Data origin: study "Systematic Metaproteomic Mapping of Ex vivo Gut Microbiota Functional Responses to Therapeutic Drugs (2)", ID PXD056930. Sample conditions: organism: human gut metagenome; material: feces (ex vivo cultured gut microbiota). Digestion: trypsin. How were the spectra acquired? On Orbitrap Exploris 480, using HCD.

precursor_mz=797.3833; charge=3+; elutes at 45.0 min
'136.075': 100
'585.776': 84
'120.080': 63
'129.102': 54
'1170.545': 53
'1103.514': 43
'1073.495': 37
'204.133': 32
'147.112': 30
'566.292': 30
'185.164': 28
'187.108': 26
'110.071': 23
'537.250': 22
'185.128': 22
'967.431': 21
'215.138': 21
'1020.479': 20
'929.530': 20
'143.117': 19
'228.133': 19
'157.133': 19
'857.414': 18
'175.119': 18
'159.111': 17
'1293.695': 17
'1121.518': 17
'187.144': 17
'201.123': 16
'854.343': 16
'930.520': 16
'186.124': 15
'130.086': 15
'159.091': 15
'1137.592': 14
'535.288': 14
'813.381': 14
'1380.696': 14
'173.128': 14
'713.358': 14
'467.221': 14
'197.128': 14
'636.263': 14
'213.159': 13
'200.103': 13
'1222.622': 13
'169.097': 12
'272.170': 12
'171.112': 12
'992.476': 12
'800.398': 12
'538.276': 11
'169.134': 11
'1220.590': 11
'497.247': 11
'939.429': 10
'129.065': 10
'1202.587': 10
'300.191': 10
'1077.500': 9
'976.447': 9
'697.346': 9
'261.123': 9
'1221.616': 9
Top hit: IDTHVFSGYTVPPYYDSMIGK
Confidence: 99%
Other candidates: nothing close
Modifications: none
Chemical formula: C111H160N24O33S
Bonds covered: 15 of 20
Observed mass: 2389.128 Da
Matched peaks: 110.071 (imm. H), 120.080 (imm. F), 129.102 (y1-H2O), 130.086 (y1-NH3), 136.075 (imm. Y), 143.117 (internal IG-CO), 147.112 (y1), 159.111 (y3²⁺), 169.134 (internal VP-CO), 171.112 (internal IG), 186.124 (y2-H2O), 187.108 (y2-NH3), 197.128 (internal VP), 201.123 (a2), 204.133 (y2), 261.123 (internal PY), 300.191 (y3-NH3), 467.221 (b4), 535.288 (y5), 537.250 (y9²⁺), 566.292 (b5), 585.776 (y10²⁺), 636.263 (internal PPYYD), 713.358 (b6), 800.398 (b7), 813.381 (y7), 857.414 (b8), 976.447 (y8), 992.476 (a9), 1020.479 (b9), 1073.495 (y9), 1103.514 (b10-H2O), 1121.518 (b10), 1170.545 (y10), 1202.587 (b11-H2O), 1220.590 (b11)